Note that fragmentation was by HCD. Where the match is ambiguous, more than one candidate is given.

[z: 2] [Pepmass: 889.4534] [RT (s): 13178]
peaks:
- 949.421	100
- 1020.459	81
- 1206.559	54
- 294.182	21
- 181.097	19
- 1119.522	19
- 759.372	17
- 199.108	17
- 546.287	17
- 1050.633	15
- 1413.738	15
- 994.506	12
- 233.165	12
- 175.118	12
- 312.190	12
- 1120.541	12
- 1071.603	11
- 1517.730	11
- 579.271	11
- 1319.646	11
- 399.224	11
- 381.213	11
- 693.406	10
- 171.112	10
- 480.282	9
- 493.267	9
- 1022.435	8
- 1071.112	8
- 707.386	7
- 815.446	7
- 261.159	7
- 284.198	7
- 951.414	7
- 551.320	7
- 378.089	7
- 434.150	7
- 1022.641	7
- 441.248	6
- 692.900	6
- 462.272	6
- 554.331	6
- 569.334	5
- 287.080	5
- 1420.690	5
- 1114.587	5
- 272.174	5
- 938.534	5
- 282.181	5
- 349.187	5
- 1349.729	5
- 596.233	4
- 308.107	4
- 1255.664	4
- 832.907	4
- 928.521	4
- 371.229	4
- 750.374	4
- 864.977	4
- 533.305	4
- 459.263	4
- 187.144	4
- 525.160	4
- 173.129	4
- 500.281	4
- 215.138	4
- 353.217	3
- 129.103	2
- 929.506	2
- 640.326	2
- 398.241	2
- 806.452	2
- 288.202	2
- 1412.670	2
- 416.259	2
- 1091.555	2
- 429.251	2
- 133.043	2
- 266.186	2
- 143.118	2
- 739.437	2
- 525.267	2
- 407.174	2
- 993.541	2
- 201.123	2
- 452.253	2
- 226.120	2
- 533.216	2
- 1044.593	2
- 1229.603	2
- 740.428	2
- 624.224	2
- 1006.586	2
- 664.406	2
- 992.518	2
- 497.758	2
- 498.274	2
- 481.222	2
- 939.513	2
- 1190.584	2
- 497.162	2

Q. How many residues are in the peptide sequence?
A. Residues: 17.

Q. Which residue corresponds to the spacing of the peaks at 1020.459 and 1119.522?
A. Between the peaks lies a gap of 99.063, matching valine (V), for which the residue mass is 99.068.

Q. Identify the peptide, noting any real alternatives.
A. LFPTISVAPSADTSSER (high, 99%)

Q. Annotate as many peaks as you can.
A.
y1 175.12
y5 579.27
y9 949.42
y10 1020.46
y11 1119.52
y12 1206.56
y13 1319.65
y14 1420.69
y15 1517.73
y15^2 759.37
y16^2 832.91
b2 261.16
b4 459.26
y15-H2O^2 750.37
b4-H2O 441.25
b5-H2O 554.33
b7-H2O 740.43
a2 233.17
internal-VA-CO 143.12
internal-VA 171.11
internal-IS-CO 173.13
internal-PT-H2O 181.10
internal-TI-CO 187.14
internal-PT 199.11
internal-IS 201.12
internal-TI 215.14
internal-PTI-H2O 294.18
internal-PTI 312.19
internal-ISVA 371.23
internal-PTIS 399.22

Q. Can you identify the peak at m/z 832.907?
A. At m/z 832.907: y16^2, corresponding to the last 16 residues (FPTISVAPSADTSSER), charge 2+.